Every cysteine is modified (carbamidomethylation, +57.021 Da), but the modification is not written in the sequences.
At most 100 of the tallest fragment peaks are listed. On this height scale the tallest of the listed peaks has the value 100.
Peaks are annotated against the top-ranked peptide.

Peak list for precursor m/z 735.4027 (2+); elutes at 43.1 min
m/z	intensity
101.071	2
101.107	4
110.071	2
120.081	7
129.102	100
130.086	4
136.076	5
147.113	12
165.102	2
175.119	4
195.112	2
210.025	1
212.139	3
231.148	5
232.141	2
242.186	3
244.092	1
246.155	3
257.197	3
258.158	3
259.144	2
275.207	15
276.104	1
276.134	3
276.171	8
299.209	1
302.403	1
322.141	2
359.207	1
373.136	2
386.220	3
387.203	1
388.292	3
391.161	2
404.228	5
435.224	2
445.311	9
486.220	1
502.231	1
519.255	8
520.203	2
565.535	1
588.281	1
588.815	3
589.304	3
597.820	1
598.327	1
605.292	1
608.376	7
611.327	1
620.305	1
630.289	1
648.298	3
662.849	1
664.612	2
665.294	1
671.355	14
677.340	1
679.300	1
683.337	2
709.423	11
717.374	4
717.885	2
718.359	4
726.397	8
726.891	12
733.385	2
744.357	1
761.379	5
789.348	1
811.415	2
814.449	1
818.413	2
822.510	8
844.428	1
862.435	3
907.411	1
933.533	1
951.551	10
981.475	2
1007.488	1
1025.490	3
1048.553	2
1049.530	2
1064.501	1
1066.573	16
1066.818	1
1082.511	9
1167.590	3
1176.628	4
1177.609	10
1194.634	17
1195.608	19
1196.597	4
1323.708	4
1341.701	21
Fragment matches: y1-H2O 129.102 | y11 1341.701 | b10 1195.608 | y10 1194.634 | y9 1066.573 | y2 275.207 | y11++ 671.355 | precursor-NH3++ 726.891 | y1 147.113 | y6 709.423 | y8 951.551 | b9 1082.511 | y4 445.311 | b2 276.171 | b4 519.255 | precursor-H2O++ 726.397 | y7 822.510 | y5 608.376 | imm. F 120.081 | b3 404.228 | b6 761.379 | imm. Y 136.076 | y1-NH3 130.086 | a1 101.107 | b10 M+1 1196.597 | y10-H2O 1176.628 | b8 1025.490 | b2-H2O 258.158 | b7 862.435 | b5 648.298 | int. FQ 276.134 | y2-H2O 257.197 | b3-H2O 386.220 | int. LK 242.186 | y10-H2O++ 588.815 | y3 388.292 | a10 1167.590 | int. ITYG 435.224 | b2-NH3 259.144 | int. FQD 391.161 | int. TYG 322.141 | a6 733.385 | int. QDE 373.136 | imm. Q 101.071 | int. FQDE 520.203 | b4-NH3 502.231 | b3-NH3 387.203 | y10++ M+1 598.327 | b9-H2O 1064.501 | int. QDEI 486.220 | int. GLK 299.209 | b8-H2O 1007.488 | y10++ 597.820 | a5 620.305 | y8-H2O 933.533 | b5-H2O 630.289 | b6-NH3 744.357 | int. QD 244.092
Top hit: KFQDEITYGLKK (0.99)
Chemical formula: C68H108N16O20
Monoisotopic mass: 1468.7926 Da
Backbone bonds with an ion: 11 of 11
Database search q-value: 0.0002
Neutral mass: 1468.791 Da

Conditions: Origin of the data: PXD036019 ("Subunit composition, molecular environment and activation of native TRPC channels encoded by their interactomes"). Species listed for the study: Mus musculus and Rattus norvegicus. Digestion was done with trypsin.